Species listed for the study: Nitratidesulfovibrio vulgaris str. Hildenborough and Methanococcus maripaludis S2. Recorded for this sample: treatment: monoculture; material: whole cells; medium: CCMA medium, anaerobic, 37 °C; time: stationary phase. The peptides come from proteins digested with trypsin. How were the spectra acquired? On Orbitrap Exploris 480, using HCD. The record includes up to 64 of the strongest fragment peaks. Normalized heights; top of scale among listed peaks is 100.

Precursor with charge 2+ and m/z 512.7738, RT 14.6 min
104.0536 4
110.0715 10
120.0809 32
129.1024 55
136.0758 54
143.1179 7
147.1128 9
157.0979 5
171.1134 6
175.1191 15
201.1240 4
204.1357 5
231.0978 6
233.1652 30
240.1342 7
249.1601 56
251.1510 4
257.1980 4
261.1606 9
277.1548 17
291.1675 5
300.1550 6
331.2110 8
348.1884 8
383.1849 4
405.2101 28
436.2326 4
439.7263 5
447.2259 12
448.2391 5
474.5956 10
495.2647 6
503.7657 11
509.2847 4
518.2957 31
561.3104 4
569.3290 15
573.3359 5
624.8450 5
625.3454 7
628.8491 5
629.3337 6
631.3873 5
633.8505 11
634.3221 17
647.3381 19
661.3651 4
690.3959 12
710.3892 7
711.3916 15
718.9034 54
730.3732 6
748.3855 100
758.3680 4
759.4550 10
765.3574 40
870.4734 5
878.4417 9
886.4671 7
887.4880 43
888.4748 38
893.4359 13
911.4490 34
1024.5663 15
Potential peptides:
1. IYTEIGGSGK (prob. 99%)
Mods: none | Calculated monoisotopic mass: 1023.5237 Da | Explained intensity: 49% | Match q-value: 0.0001 | From protein: Chromosome partition protein Smc (smc1, Q6LXF4) | Organism: Methanococcus maripaludis | Measured neutral mass: 1023.533 Da | Order not fixed by the main ion series: none
Fragment ions:
mz,ion
748.3855,y8
249.1601,a2
129.1024,y1-H2O
136.0758,Y immonium
911.4490,y9
518.2957,y6
405.2101,y5
647.3381,y7
277.1548,b2
893.4359,y9-H2O
447.2259,y9-H2O²⁺
503.7657,parent-H2O²⁺
147.1128,y1
348.1884,y4
143.1179,IG-CO internal
300.1550,EIG internal
171.1134,IG internal
231.0978,TE internal
629.3337,y7-H2O
730.3732,y8-H2O
291.1675,y3
204.1357,y2